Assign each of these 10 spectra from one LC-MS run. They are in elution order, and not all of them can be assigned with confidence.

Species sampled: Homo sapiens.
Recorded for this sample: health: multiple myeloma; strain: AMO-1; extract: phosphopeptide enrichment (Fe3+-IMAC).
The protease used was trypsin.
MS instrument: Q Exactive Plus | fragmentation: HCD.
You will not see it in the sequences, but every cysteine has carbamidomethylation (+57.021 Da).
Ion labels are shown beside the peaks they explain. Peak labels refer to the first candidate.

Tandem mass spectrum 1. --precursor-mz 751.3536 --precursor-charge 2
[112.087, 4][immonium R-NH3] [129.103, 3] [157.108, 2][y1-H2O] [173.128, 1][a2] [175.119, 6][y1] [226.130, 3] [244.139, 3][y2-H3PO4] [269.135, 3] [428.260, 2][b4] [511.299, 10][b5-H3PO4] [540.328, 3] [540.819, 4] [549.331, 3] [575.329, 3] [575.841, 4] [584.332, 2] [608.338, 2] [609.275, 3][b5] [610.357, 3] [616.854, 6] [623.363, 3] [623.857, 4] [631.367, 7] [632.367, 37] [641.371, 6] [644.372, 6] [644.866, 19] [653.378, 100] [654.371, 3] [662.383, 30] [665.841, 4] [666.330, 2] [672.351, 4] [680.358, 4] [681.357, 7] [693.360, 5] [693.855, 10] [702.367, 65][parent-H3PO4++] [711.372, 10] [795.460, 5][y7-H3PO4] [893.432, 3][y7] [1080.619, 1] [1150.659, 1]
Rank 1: TVART(+79.97)PLGQRS(+79.97)R
Confidence in the match: fairly high, 85%
PTMs: phosphorylation on T5 and phosphorylation on S11
Theoretical neutral mass: 1500.6963 Da
From protein: Serine/arginine repetitive matrix protein 2 (SRRM2, Q9UQ35)
Residues: 1527-1538

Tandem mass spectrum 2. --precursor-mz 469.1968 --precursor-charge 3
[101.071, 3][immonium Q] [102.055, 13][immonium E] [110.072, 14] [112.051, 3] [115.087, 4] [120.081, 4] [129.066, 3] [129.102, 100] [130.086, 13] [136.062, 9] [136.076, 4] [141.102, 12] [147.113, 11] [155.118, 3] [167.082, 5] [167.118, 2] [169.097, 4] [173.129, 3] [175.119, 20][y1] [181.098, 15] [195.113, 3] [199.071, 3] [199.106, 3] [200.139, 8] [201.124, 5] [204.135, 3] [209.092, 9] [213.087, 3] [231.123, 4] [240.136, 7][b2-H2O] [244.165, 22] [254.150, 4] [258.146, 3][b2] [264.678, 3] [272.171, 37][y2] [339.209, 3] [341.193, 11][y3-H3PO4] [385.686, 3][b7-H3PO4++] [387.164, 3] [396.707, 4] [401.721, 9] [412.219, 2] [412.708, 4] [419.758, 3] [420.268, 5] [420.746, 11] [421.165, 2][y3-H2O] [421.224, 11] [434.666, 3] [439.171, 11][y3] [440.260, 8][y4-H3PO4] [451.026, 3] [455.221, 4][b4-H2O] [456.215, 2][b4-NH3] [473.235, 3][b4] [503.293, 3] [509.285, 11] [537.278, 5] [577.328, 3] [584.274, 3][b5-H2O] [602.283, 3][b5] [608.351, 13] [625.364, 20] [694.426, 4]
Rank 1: KEQSEVS(+79.97)VS(+79.97)PR
Confidence in the match: high, 98%
PTMs: phosphorylation on S7 and phosphorylation on S9
Theoretical neutral mass: 1404.5687 Da
From protein: Arginine/serine-rich coiled-coil protein 2 (RSRC2, Q7L4I2)
Residues: 24-34

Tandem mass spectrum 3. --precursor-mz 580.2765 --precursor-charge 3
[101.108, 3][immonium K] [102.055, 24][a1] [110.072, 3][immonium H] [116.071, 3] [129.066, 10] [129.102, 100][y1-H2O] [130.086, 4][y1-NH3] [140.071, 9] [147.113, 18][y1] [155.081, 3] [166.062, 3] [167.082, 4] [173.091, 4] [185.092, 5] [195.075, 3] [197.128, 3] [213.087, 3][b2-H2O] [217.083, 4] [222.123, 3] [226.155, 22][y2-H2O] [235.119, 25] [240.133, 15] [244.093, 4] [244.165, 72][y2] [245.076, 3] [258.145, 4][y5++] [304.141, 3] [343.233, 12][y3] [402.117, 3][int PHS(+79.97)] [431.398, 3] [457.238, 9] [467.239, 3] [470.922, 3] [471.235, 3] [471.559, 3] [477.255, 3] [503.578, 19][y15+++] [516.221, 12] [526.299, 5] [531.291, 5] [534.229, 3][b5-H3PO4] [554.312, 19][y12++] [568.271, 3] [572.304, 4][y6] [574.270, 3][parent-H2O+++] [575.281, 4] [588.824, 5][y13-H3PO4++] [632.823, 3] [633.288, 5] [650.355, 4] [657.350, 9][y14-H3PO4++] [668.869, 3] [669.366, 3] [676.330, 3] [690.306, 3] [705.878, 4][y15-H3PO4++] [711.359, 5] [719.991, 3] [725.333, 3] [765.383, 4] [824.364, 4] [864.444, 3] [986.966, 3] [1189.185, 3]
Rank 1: ETPHS(+79.97)PPGGVKGGDVPK
Confidence in the match: high, 99%
PTMs: phosphorylation on S5
Theoretical neutral mass: 1737.8087 Da
From protein: CapZ-interacting protein (RCSD1, Q6JBY9)
Residues: 347-363

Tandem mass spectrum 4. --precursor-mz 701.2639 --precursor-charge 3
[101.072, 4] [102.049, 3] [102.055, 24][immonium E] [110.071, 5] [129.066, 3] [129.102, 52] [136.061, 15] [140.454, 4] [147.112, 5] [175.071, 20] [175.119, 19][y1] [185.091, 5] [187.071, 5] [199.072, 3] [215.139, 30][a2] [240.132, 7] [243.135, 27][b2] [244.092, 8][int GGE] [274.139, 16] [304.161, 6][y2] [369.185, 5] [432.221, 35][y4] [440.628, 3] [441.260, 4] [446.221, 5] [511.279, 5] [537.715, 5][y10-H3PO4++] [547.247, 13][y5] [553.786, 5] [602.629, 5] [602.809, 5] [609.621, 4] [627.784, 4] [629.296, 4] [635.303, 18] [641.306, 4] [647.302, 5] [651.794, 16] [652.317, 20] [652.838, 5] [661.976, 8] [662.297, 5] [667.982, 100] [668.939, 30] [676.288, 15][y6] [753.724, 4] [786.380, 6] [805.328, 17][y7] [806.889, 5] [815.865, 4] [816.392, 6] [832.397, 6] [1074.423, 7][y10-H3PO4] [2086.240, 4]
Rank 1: LESGGGGEGGEGT(+79.97)EEEDGAER
Confidence in the match: fairly high, 85%
PTMs: phosphorylation on T13
Theoretical neutral mass: 2100.7757 Da
From protein: Protein arginine N-methyltransferase 6 (PRMT6, Q96LA8)
Residues: 9-29

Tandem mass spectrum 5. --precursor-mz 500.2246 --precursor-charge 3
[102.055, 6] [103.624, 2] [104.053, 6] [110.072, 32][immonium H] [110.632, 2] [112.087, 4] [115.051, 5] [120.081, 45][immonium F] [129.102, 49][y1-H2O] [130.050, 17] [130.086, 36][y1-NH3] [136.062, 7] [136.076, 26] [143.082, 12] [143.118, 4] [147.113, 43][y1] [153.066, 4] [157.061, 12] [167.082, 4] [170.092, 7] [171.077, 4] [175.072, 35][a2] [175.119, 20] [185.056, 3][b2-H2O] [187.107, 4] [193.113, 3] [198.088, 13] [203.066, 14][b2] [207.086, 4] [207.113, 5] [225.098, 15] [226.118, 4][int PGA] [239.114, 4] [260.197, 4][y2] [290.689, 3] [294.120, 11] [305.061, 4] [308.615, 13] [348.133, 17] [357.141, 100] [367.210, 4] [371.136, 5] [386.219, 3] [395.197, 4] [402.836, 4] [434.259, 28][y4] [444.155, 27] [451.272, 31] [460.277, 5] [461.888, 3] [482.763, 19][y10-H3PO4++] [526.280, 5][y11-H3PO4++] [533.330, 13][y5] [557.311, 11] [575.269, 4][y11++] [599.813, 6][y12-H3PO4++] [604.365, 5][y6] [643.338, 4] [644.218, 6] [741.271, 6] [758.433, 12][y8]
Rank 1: DSFSHS(+79.97)PGAVSSLK
Confidence in the match: high, 98%
PTMs: phosphorylation on S6
Theoretical neutral mass: 1497.6501 Da
From protein: WD repeat and coiled-coil-containing protein (WDCP, Q9H6R7)
Residues: 685-698

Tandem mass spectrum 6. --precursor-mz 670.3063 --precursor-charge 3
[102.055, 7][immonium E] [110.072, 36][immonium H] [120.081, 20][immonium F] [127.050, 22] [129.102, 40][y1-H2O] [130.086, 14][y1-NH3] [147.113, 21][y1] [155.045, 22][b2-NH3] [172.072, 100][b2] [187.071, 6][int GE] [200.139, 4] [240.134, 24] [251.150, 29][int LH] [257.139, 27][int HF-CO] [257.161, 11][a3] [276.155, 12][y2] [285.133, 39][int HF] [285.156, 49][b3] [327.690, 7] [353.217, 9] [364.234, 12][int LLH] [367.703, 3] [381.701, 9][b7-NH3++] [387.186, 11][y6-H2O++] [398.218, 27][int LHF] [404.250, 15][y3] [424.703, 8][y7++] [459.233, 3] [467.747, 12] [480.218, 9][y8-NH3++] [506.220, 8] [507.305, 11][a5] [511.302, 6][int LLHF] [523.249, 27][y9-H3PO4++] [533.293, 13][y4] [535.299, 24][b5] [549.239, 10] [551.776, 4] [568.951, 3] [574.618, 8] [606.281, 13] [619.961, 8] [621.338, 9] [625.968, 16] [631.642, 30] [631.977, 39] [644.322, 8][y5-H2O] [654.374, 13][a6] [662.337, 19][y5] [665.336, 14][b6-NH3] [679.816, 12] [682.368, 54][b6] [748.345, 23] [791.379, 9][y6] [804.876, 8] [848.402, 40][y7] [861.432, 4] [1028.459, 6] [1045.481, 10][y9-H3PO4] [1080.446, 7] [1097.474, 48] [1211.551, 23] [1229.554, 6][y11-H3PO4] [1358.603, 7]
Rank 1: GNLLHFPSS(+79.97)QGEEEKEK
Confidence in the match: fairly high, 90%
Alternative assignments: GNLLHFPS(+79.97)SQGEEEKEK, very low, 10%
PTMs: phosphorylation on S9
Theoretical neutral mass: 2007.8939 Da
From protein: TP53-binding protein 1 (TP53BP1, Q12888)
Residues: 1060-1076

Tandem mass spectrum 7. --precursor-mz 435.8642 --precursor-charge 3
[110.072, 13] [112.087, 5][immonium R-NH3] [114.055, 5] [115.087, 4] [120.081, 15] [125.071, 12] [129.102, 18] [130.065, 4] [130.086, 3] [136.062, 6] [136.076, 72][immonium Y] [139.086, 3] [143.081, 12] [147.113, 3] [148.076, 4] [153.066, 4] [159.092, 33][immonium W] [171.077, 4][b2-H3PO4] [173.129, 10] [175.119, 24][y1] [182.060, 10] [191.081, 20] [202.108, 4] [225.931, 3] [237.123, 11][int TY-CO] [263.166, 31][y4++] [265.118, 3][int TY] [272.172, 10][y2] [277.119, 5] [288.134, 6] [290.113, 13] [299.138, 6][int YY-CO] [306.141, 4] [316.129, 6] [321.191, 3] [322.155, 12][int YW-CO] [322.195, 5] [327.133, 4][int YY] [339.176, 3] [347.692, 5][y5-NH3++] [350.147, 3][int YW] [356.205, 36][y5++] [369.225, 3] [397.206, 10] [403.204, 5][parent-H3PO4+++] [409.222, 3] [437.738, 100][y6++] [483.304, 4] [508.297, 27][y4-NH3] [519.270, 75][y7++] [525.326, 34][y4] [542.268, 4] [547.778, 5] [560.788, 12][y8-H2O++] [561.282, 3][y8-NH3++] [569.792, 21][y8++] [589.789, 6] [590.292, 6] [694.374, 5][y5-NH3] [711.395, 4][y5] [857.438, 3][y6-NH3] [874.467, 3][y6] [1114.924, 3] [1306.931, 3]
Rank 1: S(+79.97)TYYWPRPR
Confidence in the match: medium, 75%
Alternative assignments: ST(+79.97)YYWPRPR, very low, 20%

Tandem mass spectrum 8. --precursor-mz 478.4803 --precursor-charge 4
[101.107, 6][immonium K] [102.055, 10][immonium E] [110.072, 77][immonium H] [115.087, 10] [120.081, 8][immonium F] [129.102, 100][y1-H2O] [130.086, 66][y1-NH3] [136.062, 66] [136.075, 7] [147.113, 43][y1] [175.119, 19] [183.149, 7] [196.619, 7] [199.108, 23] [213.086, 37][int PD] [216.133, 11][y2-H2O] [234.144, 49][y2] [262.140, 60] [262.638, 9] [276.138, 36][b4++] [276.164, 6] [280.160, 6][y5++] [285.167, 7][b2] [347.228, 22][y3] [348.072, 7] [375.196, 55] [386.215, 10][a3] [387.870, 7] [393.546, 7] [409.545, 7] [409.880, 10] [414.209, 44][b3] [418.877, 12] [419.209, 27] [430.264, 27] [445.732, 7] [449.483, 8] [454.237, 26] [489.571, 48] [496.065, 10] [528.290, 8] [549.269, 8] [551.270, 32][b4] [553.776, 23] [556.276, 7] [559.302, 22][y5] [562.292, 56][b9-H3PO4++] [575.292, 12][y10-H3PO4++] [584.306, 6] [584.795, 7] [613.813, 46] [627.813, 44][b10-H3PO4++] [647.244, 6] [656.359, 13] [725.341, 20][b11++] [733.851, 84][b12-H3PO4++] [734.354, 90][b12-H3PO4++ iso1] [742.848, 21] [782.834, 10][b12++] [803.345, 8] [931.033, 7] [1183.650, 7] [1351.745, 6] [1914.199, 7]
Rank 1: RQEHLS(+79.97)RFSMPDLSK
Confidence in the match: low, 50%
Alternative assignments: RQEHLSRFS(+79.97)MPDLSK, low, 45%
From protein: Prickle-like protein 2 (PRICKLE2, Q7Z3G6)
Residues: 563-577

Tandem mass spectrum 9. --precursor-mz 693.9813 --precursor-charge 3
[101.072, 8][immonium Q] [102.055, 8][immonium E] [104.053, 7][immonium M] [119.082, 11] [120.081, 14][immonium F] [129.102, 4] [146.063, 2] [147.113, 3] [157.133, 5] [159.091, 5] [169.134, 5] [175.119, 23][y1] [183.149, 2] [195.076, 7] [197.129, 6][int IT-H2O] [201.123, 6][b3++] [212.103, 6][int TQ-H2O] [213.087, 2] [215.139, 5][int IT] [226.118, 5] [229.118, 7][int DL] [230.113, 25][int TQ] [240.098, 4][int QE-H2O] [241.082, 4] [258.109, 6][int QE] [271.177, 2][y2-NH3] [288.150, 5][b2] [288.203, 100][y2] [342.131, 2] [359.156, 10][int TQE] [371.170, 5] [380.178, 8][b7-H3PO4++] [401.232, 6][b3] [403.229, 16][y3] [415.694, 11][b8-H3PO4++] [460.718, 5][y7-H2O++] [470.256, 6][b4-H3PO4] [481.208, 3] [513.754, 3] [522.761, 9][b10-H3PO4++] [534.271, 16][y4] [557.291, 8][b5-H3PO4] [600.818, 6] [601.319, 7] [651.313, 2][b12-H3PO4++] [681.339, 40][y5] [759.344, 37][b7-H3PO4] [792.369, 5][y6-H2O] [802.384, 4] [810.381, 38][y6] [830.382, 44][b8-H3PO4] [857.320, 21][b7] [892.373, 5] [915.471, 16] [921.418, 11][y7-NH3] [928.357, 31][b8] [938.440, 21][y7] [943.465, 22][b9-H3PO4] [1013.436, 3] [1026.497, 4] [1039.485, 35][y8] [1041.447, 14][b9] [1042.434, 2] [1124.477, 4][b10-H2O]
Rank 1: RMLS(+79.97)SSDAITQEFMDLR
Confidence in the match: low, 60%
Alternative assignments: RMLSS(+79.97)SDAITQEFMDLR, very low, 25%; RMLSSS(+79.97)DAITQEFMDLR, very low, 10%
From protein: Microtubule-actin cross-linking factor 1, isoforms 1/2/3/4/5 (MACF1, Q9UPN3)
Residues: 1373-1389

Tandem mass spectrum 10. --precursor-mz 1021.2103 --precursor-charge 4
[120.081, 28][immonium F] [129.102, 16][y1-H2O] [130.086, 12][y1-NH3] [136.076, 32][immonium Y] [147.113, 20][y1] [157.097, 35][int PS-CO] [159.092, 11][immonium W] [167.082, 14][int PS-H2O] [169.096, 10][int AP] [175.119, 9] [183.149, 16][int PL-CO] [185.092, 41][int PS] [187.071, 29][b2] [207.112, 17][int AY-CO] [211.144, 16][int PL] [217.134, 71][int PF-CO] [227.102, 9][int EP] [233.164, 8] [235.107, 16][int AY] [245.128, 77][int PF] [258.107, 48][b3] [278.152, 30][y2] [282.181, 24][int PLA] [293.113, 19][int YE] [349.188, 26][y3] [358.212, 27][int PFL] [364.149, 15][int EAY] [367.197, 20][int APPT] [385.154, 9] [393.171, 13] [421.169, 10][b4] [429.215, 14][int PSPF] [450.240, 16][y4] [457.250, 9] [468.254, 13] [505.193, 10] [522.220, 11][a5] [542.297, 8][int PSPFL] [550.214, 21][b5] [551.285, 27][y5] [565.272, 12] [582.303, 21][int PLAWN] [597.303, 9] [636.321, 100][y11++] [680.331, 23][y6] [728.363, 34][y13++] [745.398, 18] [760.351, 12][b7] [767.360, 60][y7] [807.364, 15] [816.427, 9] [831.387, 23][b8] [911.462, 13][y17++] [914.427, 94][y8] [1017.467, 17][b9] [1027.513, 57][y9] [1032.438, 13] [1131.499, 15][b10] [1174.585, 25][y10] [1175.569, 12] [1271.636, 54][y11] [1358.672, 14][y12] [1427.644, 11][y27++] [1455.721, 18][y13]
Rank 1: GEAYEPLAWNPEES(+79.97)TGGPHSAPPTAPSPFLFSETTAMK
Confidence in the match: low, 50%
Alternative assignments: GEAYEPLAWNPEEST(+79.97)GGPHSAPPTAPSPFLFSETTAMK, very low, 25%; GEAYEPLAWNPEESTGGPHS(+79.97)APPTAPSPFLFSETTAMK, very low, 25%
From protein: Tumor necrosis factor alpha-induced protein 3 (TNFAIP3, P21580)
Residues: 440-477